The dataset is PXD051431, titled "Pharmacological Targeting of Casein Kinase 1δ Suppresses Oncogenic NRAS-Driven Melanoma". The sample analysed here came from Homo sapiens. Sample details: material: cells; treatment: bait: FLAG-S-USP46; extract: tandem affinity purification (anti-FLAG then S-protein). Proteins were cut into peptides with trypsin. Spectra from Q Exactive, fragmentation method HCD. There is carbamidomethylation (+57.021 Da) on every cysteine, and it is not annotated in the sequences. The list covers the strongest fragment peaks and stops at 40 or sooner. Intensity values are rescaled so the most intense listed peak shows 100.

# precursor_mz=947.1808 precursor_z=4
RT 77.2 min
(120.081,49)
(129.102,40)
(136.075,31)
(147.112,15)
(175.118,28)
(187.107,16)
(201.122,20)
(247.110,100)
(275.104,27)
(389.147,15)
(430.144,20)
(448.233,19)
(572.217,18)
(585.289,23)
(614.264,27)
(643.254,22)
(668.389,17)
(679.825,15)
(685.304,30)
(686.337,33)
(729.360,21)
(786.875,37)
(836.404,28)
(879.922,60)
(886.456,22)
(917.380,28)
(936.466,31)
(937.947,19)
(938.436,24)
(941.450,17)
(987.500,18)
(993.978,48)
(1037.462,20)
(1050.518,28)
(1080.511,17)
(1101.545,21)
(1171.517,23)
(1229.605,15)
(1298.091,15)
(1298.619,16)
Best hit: CLTCETISSKDEDFLDLSVDVEQNTSITHCLR
ID confidence: 60%
Could also be: CLNCETVSSKDEDFLDLSVDVEQNTSITHCLR as its M+1 isotope (confidence 30%)
Another sequence also explains some of the peaks.
Fragment assignments for the leading candidate: 120.081 -> imm. F | 175.118 -> y(1) | 187.107 -> internal SV | 201.122 -> internal IS | 448.233 -> y(3) | 585.289 -> y(4) | 679.825 -> y(11)^2 | 686.337 -> y(5) | 729.360 -> y(12)^2 | 786.875 -> y(13)^2 | 836.404 -> y(14)^2 | 879.922 -> y(15)^2 | 886.456 -> y(7) | 936.466 -> y(16)^2 | 987.500 -> y(8) | 993.978 -> y(17)^2 | 1050.518 -> y(18)^2 | 1101.545 -> y(9) | 1229.605 -> y(10)